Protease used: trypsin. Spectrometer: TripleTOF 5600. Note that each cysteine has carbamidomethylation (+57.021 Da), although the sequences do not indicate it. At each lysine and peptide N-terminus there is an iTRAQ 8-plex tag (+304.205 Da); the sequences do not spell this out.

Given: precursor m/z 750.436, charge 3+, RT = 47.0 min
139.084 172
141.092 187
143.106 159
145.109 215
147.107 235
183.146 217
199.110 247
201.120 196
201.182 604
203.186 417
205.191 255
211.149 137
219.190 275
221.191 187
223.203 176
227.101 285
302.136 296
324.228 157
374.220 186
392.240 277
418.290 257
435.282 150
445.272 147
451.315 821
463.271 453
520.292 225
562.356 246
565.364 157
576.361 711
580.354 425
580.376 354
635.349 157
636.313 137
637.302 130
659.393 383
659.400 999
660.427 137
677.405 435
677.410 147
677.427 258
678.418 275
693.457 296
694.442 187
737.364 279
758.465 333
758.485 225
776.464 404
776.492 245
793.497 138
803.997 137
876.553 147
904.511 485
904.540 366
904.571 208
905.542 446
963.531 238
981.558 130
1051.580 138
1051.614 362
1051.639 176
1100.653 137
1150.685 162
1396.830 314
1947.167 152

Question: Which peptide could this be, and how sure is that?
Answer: SALTVQFVTGTFIEK
P(correct): 0.99

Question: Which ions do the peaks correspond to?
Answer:
* 392.240 = b1
* 435.282 = a2
* 445.272 = b2-H2O
* 451.315 = y1
* 562.356 = y2-H2O
* 576.361 = b3
* 580.354 = y2
* 659.400 = b4-H2O
* 677.410 = b4
* 693.457 = y3
* 758.465 = b5-H2O
* 776.492 = b5
* 904.540 = b6
* 981.558 = y6-NH3
* 1051.614 = b7
* 1150.685 = b8

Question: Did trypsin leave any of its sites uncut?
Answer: Count: 0.